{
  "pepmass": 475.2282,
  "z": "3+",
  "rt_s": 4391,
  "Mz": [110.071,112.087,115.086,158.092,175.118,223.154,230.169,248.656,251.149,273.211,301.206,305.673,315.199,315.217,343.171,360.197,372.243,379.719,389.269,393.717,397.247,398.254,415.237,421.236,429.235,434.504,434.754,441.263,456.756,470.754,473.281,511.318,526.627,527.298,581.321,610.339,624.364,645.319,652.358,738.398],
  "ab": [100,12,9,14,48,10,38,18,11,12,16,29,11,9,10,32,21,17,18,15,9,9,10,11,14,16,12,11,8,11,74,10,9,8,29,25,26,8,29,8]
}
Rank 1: [TMT6plex]-AAS[Phospho]M[Oxidation]GAHLNAR
Posterior probability: 0.99
Runners-up: -
Modifications: a TMT 6/10/11-plex tag on the N-terminus, phosphorylation on S3 and oxidation on M4 | Molecular formula: C52[13C]4H96N18[15N]O20PS | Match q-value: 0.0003 | From protein: Uncharacterized protein (CHLRE_11g467950v5, A0A2K3D829) | Protein's organism: Chlamydomonas reinhardtii | Neutral mass: 1422.663 Da | Order not shown by the fragments: S3-M4, G5-A6, N9-A10
Ions assigned: 175.118 -> y1; 360.197 -> y3; 473.281 -> y4; 610.339 -> y5; 305.673 -> y5++; 738.398 -> y7; 301.206 -> b1; 372.243 -> b2; 158.092 -> y1-NH3; 343.171 -> y3-NH3; 441.263 -> b3-H3PO4; 645.319 -> b5-H3PO4; 273.211 -> a1; 223.154 -> HL-CO internal; 251.149 -> HL internal; 110.071 -> imm(H); 112.087 -> imm(R-NH3); 230.169 -> intact tag

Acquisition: Sample source (organism): Chlamydomonas reinhardtii. The sample: method: TMT 6-plex, Q Exactive Plus. Protein cleavage by trypsin. The peptide ions were fragmented by HCD.